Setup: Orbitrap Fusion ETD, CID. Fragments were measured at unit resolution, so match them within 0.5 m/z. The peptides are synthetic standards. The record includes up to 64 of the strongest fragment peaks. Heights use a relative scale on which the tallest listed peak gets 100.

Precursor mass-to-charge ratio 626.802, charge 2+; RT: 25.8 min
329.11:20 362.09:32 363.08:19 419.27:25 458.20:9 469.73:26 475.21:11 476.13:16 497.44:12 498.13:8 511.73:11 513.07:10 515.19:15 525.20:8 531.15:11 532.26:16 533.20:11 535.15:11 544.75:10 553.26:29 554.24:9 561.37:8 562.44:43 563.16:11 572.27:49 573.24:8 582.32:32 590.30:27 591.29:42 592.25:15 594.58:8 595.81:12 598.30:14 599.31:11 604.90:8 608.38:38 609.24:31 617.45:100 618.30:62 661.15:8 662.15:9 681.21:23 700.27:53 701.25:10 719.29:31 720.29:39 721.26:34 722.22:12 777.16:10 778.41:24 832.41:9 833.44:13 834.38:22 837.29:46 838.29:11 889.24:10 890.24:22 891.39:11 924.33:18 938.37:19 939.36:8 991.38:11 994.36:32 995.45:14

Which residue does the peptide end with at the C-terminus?
Arginine [R].

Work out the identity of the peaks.
- y(3) +GPR, 329.11
- y(4) +W, 515.19
- y(5) +G, 572.27
- y(6) +Q, 700.27
- y(7) +H, 837.29
- y(7)++, 419.27
- y(8) +T, 938.37
- y(8)++, 469.73
- y(10)++ +GW, 591.29
- b(5), 553.26
- b(6) +Q, 681.21
- b(8) +GW, 924.33
- y(4)-NH3, 498.13
- b(5)-H2O, 535.15
- b(7)-H2O, 720.29
- a(5), 525.20
- precursor-H2O++, 617.45
- b(5) 13C, 554.24
- y(5) 13C, 573.24
- y(6) 13C, 701.25
- y(7) 13C, 838.29
- y(8) 13C, 939.36

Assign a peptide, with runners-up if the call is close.
AGWTHQGWGPR
Confidence: confident
Next best: -

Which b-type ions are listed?
b5, b6 and b8.